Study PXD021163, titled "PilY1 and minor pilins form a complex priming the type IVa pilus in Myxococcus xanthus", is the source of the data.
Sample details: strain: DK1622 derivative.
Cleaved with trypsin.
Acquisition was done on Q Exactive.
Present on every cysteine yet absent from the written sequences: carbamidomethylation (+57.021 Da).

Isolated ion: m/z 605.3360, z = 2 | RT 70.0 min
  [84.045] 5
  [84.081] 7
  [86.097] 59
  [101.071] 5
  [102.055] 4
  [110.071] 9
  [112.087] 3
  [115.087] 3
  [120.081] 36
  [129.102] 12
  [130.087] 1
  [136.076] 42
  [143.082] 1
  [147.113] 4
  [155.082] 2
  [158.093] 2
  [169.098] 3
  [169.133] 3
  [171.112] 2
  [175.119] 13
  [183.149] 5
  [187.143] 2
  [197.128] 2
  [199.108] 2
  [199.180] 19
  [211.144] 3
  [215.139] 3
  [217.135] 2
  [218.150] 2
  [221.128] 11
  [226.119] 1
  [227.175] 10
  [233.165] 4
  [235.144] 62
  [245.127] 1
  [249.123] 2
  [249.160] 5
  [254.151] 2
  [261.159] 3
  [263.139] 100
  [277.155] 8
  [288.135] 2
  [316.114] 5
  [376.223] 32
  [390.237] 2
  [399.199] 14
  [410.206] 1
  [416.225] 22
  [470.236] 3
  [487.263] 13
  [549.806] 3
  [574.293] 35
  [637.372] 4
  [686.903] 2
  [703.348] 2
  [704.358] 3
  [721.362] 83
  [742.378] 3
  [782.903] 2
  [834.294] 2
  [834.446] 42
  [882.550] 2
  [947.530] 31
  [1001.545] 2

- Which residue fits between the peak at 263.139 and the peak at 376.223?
  A difference of 113.084 is observed; it matches leucine or isoleucine (L/I), residue mass 113.084.

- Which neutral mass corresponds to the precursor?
  From (m/z − 1.00728) × 2 we get 1208.657 Da.

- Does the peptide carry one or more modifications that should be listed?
  The answer is no.

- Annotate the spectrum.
  175.119 = y1 | 416.225 = y4 | 487.263 = y5 | 574.293 = y6 | 721.362 = y7 | 834.446 = y8 | 947.530 = y9 | 263.139 = b2 | 376.223 = b3 | 158.093 = y1-17 | 399.199 = y4-17 | 470.236 = y5-17 | 703.348 = y7-18 | 245.127 = b2-18 | 235.144 = a2 | 155.082 = PG internal | 169.098 = AP internal | 199.180 = LI-28 internal | 226.119 = APG internal | 227.175 = LI internal | 233.165 = IF-28 internal | 249.160 = YL-28 internal | 261.159 = IF internal | 277.155 = YL internal | 390.237 = YLI internal | 86.097 = Imm-L/I | 112.087 = Imm-R-17 | 120.081 = Imm-F | 136.076 = Imm-Y

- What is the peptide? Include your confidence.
  VYLIFSAPGSR
Certainty: 0.99

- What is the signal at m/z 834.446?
  Assignment for m/z 834.446: y8, i.e. the last 8 residues (IFSAPGSR), charge 1+.

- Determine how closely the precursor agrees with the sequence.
  The theoretical m/z is 605.3350, which gives an error of +1.7 ppm.

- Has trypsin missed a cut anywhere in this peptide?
  Zero missed sites.

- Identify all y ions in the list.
  y1, y4, y5, y6, y7, y8 and y9.